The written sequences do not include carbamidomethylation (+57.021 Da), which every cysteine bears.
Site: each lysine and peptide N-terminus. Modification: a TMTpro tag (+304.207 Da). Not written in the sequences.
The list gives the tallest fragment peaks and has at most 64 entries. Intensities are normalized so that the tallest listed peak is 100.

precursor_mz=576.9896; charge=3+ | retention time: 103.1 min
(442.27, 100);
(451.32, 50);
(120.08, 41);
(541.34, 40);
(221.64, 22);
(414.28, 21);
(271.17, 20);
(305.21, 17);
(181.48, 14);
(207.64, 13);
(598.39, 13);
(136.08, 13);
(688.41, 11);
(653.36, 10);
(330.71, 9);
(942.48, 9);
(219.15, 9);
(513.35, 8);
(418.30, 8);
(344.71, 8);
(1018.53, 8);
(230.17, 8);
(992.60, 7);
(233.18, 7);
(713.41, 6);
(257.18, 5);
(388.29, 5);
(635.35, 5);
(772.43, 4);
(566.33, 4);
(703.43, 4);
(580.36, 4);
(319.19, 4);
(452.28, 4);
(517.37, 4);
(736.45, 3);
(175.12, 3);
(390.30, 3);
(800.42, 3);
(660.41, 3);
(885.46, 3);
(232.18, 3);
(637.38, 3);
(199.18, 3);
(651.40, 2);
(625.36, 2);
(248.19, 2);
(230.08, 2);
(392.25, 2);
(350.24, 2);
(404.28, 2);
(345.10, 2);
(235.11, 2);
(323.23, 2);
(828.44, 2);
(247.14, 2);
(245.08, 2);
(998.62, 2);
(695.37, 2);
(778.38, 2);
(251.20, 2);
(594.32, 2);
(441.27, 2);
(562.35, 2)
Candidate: HVFVGGDDFK
Confidence: secure
Mods: only the fixed ones; Elemental formula: C68[13C]14H123N15[15N]4O21; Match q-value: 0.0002; Species: Mus musculus; Observed mass: 1727.947 Da; Order not fixed by the main ion series: none
Peak labels:
(442.27, 100) = b1;
(451.32, 50) = y1;
(120.08, 41) = F immonium;
(541.34, 40) = b2;
(221.64, 22) = b1++;
(414.28, 21) = a1;
(271.17, 20) = b2++;
(305.21, 17) = whole tag;
(181.48, 14) = ?;
(207.64, 13) = ?;
(598.39, 13) = y2;
(136.08, 13) = ?;
(688.41, 11) = b3;
(653.36, 10) = ?;
(330.71, 9) = ?;
(942.48, 9) = y6;
(219.15, 9) = int VF-CO;
(513.35, 8) = a2;
(418.30, 8) = ?;
(344.71, 8) = b3++;
(1018.53, 8) = ?;
(230.17, 8) = ?;
(992.60, 7) = ?;
(233.18, 7) = ?;
(713.41, 6) = y3;
(257.18, 5) = ?;
(388.29, 5) = ?;
(635.35, 5) = y9-H2O++;
(772.43, 4) = ?;
(566.33, 4) = ?;
(703.43, 4) = ?;
(580.36, 4) = ?;
(319.19, 4) = ?;
(452.28, 4) = ?;
(517.37, 4) = ?;
(736.45, 3) = ?;
(175.12, 3) = ?;
(390.30, 3) = ?;
(800.42, 3) = ?;
(660.41, 3) = a3;
(885.46, 3) = y5;
(232.18, 3) = ?;
(637.38, 3) = ?;
(199.18, 3) = ?;
(651.40, 2) = ?;
(625.36, 2) = ?;
(248.19, 2) = ?;
(230.08, 2) = int GGD;
(392.25, 2) = ?;
(350.24, 2) = ?;
(404.28, 2) = ?;
(345.10, 2) = int GGDD;
(235.11, 2) = ?;
(323.23, 2) = ?;
(828.44, 2) = y4;
(247.14, 2) = int VF;
(245.08, 2) = ?;
(998.62, 2) = ?;
(695.37, 2) = ?;
(778.38, 2) = ?;
(251.20, 2) = ?;
(594.32, 2) = ?;
(441.27, 2) = ?;
(562.35, 2) = ?

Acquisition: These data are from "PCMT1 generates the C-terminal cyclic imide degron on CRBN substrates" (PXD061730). The study's record names Homo sapiens and Mus musculus. Experimental condition: run type: fraction series; material: hippocampus; tmt channels: wild type and Crbn knockout mice (4 each); fraction: 10. Enzyme used for proteolysis: trypsin. Measured on Orbitrap Eclipse (HCD).